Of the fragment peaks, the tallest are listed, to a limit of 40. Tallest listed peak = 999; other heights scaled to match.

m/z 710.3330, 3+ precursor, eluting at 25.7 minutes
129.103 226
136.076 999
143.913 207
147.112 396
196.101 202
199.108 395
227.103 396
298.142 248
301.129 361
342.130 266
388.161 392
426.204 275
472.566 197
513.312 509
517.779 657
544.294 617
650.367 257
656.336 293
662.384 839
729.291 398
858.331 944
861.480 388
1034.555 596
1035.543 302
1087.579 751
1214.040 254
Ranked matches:
  HYSPEDEPSPEAQPIAAYK (0.90)
Modifications: none | Elemental formula: C95H137N23O33 | Monoisotopic mass: 2127.9749 Da | Precursor error: +1.1 ppm | Protein match: Uncharacterized protein FLJ45252 (Q6ZSR9) | Position in protein: 292-310 | Measured neutral mass: 2127.977 Da | Order taken from the database: H1-Y2, P4-D6, P8-S9, P10-E11, A12-Q13, P14-Y18
What each peak is:
129.103 226 y1-H2O
136.076 999 immonium Y
143.913 207 unknown
147.112 396 y1
196.101 202 unknown
199.108 395 int. PE-CO
227.103 396 int. PE
298.142 248 int. PEA
301.129 361 b2
342.130 266 int. PED
388.161 392 b3
426.204 275 unknown
472.566 197 unknown
513.312 509 unknown
517.779 657 unknown
544.294 617 y10(2+)
650.367 257 unknown
656.336 293 unknown
662.384 839 y6
729.291 398 b6
858.331 944 b7
861.480 388 y8
1034.555 596 unknown
1035.543 302 unknown
1087.579 751 y10
1214.040 254 unknown

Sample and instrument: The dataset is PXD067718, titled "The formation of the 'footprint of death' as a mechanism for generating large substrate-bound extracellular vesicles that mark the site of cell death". Sample organism: Homo sapiens. Conditions of this sample: strain: A431; treatment: BH3-mimetic cocktail (ABT-737 plus S63845); dose: 2.5 µM ABT-737, 0.5 µM S63845. Peptides were produced with trypsin as the protease. Spectra from Orbitrap Eclipse, fragmentation method HCD.